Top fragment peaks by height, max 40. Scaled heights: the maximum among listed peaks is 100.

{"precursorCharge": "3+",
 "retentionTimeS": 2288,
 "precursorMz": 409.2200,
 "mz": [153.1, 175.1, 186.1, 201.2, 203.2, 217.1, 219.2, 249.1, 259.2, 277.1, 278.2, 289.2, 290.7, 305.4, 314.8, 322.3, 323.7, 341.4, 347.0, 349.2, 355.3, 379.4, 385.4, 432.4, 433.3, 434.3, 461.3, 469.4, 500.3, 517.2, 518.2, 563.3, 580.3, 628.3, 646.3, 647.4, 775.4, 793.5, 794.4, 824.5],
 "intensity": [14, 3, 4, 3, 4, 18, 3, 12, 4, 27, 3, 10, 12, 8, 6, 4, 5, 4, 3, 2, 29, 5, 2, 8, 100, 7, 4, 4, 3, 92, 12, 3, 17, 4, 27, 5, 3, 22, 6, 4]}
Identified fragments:
| m/z | ion |
|---|---|
| 433.3 | b1 |
| 517.2 | y4 |
| 355.3 | b3²⁺ |
| 646.3 | y5 |
| 793.5 | y6 |
| 217.1 | b1²⁺ |
| 580.3 | b2 |
| 290.7 | b2²⁺ |
| 518.2 | y4+i |
| 289.2 | y2 |
| 434.3 | b1+i |
| 794.4 | y6+i |
| 647.4 | y5+i |
| 323.7 | y5²⁺ |
| 259.2 | y4²⁺ |
| 824.5 | b4 |
| 469.4 | b5²⁺ |
| 628.3 | y5-H2O |
| 563.3 | b2-NH3 |
| 175.1 | y1 |
| 500.3 | y4-NH3 |
| 775.4 | y6-H2O |
Best match: (itraq8)-QFEDLNR (near certain)
Formula: C46[13C]7H84N15[15N]O17 | Precursor mass error: -1.9 ppm | Backbone bonds with an ion: 6 of 6 | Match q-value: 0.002 | Observed mass: 1224.638 Da

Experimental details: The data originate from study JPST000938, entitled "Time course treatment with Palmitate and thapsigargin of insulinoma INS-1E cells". Organism(s): Rattus rattus. Experimental condition: material: INS-1E insulinoma cells; strain: INS-1E. Enzymatic digestion was performed using trypsin. Fragmentation: CID; instrument: LTQ Orbitrap Velos. MS2 resolution: low (0.5 m/z tolerance).